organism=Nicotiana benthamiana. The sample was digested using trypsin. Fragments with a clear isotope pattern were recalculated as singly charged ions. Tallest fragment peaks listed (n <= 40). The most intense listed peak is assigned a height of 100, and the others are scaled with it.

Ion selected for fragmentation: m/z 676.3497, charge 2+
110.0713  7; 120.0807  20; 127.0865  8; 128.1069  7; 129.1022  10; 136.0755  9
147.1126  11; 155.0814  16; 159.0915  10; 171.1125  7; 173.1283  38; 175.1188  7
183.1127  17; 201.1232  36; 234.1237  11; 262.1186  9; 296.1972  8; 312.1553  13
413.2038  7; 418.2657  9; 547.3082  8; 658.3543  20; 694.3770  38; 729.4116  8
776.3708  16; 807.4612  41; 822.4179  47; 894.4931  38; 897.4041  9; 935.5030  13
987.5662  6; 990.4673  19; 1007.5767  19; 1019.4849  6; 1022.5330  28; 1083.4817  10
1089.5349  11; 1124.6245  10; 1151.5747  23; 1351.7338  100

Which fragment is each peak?
imm(F) 120.0807
y1-H2O+ 129.1022
y1+ 147.1126
a2+ 173.1283
b2-H2O+ 183.1127
b2+ 201.1232
b3-H2O+ 312.1553
y4+ 418.2657
y7+ 822.4179
y8+ 935.5030
y9+ 1022.5330
y10+ 1151.5747

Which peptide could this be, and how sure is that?
VTESLFPC[Carbamidomethyl]ALSK
Estimated confidence: near certain

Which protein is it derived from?
Protein translocase subunit SecA (LOC104215612, A0A1U7VBM7, Nicotiana sylvestris), residues 619 to 630; it is shared, with other genes numbering 2.

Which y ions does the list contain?
y1, y4, y7, y8, y9 and y10.